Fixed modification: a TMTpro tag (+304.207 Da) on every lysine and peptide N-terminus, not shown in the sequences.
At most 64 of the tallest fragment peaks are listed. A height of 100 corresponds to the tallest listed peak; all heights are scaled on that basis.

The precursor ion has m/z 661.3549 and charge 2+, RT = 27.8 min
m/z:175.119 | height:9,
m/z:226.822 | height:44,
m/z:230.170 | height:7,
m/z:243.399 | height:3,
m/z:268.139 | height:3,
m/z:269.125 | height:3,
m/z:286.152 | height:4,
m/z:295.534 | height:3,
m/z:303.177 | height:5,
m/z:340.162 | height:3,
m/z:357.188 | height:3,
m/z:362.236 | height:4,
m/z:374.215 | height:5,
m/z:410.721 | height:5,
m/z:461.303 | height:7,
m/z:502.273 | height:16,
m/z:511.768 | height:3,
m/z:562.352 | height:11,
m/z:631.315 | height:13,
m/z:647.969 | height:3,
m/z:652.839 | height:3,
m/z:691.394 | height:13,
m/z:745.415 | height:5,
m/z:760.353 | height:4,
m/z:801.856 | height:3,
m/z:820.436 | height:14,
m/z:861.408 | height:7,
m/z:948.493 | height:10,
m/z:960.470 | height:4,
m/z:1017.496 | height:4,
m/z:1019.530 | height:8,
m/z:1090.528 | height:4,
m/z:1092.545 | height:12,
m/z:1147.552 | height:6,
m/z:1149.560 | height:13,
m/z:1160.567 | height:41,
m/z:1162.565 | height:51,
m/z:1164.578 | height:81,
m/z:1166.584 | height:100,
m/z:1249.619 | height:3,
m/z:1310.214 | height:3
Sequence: GVTQ[Deamidated]EQAQR
Certainty: 0.99
Modified residues: deamidation on Q4 | Molecular formula: C48[13C]7H93N15[15N]2O20 | Theoretical neutral mass: 1320.6958 Da | Precursor mass error: -0.4 ppm | Explained intensity: 26% | Cleavages seen: 8 of 8 | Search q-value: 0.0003
Fragment annotation: 175.119 is y1 | 286.152 is y2-NH3 | 303.177 is y2 | 357.188 is y3-NH3 | 362.236 is b1 | 374.215 is y3 | 461.303 is b2 | 502.273 is y4 | 562.352 is b3 | 631.315 is y5 | 652.839 is p-NH3²⁺ | 691.394 is b4 | 760.353 is y6 | 820.436 is b5 | 861.408 is y7 | 948.493 is b6 | 960.470 is y8 | 1019.530 is b7

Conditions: Proteins were cut into peptides with trypsin. Acquisition instrument: Orbitrap Fusion Lumos.